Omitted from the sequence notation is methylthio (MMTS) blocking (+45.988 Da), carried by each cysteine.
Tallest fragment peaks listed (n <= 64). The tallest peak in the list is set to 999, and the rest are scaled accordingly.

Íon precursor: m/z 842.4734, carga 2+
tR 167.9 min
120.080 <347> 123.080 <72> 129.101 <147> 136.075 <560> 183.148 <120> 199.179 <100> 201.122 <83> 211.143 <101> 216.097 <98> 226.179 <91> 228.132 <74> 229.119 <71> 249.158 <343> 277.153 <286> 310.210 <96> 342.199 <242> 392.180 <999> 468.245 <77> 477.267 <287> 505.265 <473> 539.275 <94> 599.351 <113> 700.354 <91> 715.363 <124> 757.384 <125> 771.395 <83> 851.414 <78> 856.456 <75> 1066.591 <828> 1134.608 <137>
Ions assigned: [(468.245, "y4"), (539.275, "y5 +A"), (757.384, "y7 +FA"), (856.456, "y8 +V"), (1066.591, "y10 +PI"), (277.153, "b2 +YL"), (392.180, "b3 +D"), (505.265, "b4 +I"), (129.101, "y1-H2O"), (249.158, "a2"), (477.267, "a4"), (183.148, "int IP-CO"), (201.122, "int LD-CO"), (211.143, "int IP"), (229.119, "int LD"), (310.210, "int PIV"), (342.199, "int LDI"), (599.351, "int PIVFAA"), (120.080, "imm. F"), (136.075, "imm. Y")]
Interpretation: YLDIIPIVFAAYTGK [near certain, 99%]
Molecular formula: C83H126N16O21
Precursor error: +2.3 ppm
Explained intensity: 85%
Bonds covered: 8 of 14
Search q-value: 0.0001

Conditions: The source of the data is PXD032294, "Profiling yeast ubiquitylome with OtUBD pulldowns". Species: Saccharomyces cerevisiae. Conditions of this sample: material: whole cell lysate, affinity pulldown eluate; medium: YPD; time: mid-exponential phase. Cleavage enzyme: trypsin. Data acquired on Q Exactive.